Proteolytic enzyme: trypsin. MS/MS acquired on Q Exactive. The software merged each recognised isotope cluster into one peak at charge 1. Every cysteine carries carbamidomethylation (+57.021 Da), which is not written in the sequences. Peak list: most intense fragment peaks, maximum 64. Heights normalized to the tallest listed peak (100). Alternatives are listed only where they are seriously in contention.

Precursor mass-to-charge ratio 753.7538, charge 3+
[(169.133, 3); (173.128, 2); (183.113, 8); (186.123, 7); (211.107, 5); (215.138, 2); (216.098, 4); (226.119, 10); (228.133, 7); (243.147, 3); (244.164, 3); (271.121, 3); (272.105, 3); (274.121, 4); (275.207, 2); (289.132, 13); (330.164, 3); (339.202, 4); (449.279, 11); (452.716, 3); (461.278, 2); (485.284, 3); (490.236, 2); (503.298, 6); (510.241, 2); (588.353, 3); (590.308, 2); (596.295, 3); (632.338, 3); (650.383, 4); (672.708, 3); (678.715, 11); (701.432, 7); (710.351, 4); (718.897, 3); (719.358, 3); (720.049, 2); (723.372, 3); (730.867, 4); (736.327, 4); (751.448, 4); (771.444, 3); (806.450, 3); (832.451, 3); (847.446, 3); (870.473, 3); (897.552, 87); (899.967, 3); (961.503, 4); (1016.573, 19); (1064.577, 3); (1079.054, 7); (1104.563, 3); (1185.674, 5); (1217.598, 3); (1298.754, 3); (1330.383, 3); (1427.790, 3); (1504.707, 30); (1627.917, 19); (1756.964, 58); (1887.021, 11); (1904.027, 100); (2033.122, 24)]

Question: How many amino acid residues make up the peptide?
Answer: Residue count: 19.

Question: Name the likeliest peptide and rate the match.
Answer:
1. LNKFESLELCKPVLQQGKK | 99%

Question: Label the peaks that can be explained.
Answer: 186.123: internal GK; 211.107: b2-NH3; 228.133: b2; 243.147: b4-H2O²⁺; 274.121: internal LC; 275.207: y2; 289.132: internal CK; 330.164: internal ESL; 339.202: b3-NH3; 449.279: y8²⁺; 485.284: b4-H2O; 503.298: b4; 588.353: y5; 632.338: b5; 701.432: y6; 719.358: b6; 832.451: b7; 870.473: y15-NH3²⁺; 897.552: y8; 961.503: b8; 1016.573: y17²⁺; 1064.577: y18-H2O²⁺; 1185.674: y10; 1217.598: b10-NH3; 1298.754: y11; 1427.790: y12; 1627.917: y14; 1756.964: y15; 1887.021: y16-NH3; 1904.027: y16

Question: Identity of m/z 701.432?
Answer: For m/z 701.432, the assignment is y6: the last 6 residues (LQQGKK), charge 1+.

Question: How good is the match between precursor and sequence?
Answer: The error is -2.7 ppm, given a calculated m/z of 753.7558.

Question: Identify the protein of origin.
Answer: Clathrin heavy chain (NEMVEDRAFT_v1g163153, A7RVC0), residues 427 to 445.

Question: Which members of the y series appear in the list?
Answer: y2, y5, y6, y8, y10, y11, y12, y14, y15, y16 and y17.